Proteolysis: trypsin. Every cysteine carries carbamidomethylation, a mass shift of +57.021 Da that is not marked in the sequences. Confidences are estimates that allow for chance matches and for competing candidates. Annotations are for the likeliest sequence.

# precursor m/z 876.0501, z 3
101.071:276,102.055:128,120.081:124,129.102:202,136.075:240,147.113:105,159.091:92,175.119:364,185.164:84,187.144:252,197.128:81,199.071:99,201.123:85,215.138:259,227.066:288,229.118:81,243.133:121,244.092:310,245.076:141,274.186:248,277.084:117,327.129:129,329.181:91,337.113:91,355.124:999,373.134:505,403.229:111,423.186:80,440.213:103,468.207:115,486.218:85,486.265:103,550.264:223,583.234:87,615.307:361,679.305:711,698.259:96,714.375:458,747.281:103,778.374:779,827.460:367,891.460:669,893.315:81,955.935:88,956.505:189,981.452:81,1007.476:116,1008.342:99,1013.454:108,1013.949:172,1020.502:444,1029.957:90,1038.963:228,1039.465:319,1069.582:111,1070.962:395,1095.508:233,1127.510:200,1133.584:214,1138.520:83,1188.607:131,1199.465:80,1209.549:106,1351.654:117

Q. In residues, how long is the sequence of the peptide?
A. It contains 21 residues.

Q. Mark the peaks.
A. 175.119 (y1 +R), 274.186 (y2 +V), 403.229 (y3 +E), 550.264 (y4 +M[Oxidation]), 679.305 (y5 +E), 778.374 (y6 +V), 891.460 (y7 +L), 1020.502 (y8 +E), 1133.584 (y9 +L), 955.935 (y15++), 1013.454 (y16++ +D), 1070.962 (y17++ +D), 1127.510 (y18++ +L), 245.076 (b2 +ED), 373.134 (b3 +Q), 486.218 (b4 +L), 747.281 (b12++), 486.265 (y4-CH4SO), 615.307 (y5-CH4SO), 714.375 (y6-CH4SO), 827.460 (y7-CH4SO), 956.505 (y8-CH4SO), 1069.582 (y9-CH4SO), 981.452 (y16-CH4SO++), 1038.963 (y17-CH4SO++), 1095.508 (y18-CH4SO++), 227.066 (b2-H2O), 355.124 (b3-H2O), 468.207 (b4-H2O), 583.234 (b5-H2O), 698.259 (b6-H2O), 1199.465 (b10-H2O), 102.055 (a1), 201.123 (internal-LD-CO), 215.138 (internal-LE-CO), 229.118 (internal-LD), 243.133 (internal-LE), 244.092 (internal-DQ), 277.084 (internal-EM[Oxidation]), 101.071 (Imm-Q), 1013.949 (y16++ iso1), 1039.465 (y17-CH4SO++ iso1)

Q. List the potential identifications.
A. EDQLDDEDKEEM[Oxidation]LELVEM[Oxidation]EVR
Conf.: 99%